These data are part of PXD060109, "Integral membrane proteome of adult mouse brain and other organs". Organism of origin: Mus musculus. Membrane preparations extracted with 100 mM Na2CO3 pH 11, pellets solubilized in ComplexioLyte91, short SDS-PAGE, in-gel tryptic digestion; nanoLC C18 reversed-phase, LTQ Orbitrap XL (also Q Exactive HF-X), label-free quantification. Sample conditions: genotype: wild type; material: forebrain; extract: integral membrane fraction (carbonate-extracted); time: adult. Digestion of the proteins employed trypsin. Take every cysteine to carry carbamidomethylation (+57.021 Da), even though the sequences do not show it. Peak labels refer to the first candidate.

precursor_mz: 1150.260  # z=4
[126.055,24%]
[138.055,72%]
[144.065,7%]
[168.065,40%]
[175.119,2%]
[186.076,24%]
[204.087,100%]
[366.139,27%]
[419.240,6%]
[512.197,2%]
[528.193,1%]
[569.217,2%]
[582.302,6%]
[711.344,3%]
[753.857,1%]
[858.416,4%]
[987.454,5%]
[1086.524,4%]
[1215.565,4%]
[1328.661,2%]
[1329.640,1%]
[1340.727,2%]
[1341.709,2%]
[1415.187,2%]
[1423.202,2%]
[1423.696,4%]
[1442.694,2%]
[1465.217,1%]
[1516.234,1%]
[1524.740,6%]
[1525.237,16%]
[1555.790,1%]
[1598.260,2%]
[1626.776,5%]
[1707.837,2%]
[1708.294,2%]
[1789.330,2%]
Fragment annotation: nothing assigned
Call: no peptide assigned
Measured neutral mass: 4597.011 Da